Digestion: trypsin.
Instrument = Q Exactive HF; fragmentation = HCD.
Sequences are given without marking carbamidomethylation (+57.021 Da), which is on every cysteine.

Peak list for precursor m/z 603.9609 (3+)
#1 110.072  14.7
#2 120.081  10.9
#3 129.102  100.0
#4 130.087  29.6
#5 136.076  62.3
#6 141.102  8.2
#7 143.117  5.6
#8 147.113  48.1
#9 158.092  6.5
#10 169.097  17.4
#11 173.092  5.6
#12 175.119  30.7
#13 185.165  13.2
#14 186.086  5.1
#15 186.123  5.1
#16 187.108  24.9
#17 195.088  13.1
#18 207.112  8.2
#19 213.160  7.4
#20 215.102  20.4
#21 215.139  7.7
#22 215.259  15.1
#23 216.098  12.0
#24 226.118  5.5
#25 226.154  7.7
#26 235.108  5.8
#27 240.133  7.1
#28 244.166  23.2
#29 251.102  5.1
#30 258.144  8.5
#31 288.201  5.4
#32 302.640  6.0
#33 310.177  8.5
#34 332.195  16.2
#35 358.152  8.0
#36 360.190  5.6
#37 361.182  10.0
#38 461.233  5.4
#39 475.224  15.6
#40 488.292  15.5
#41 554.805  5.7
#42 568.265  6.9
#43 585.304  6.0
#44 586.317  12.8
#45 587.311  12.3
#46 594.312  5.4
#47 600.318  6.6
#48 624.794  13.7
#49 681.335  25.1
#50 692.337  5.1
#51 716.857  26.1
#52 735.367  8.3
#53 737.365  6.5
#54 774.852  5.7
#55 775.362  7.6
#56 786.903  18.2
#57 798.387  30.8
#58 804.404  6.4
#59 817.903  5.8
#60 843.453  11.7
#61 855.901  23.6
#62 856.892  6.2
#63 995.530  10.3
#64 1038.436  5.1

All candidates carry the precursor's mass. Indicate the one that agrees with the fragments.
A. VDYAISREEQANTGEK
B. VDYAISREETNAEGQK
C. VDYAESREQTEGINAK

B. b and y ions that find a matching peak: 7 for A, 9 for B and 7 for C.

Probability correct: 0.99
Ions assigned: 129.102 -> y1-18 | 136.076 -> immonium Y | 147.113 -> y1 | 798.387 -> y14^2+ | 130.087 -> y1-17 | 716.857 -> y13^2+ | 681.335 -> y12^2+ | 187.108 -> a2 | 855.901 -> y15^2+ | 215.102 -> b2 | 332.195 -> y3 | 624.794 -> y11^2+ | 258.144 -> y2-17 | 461.233 -> y4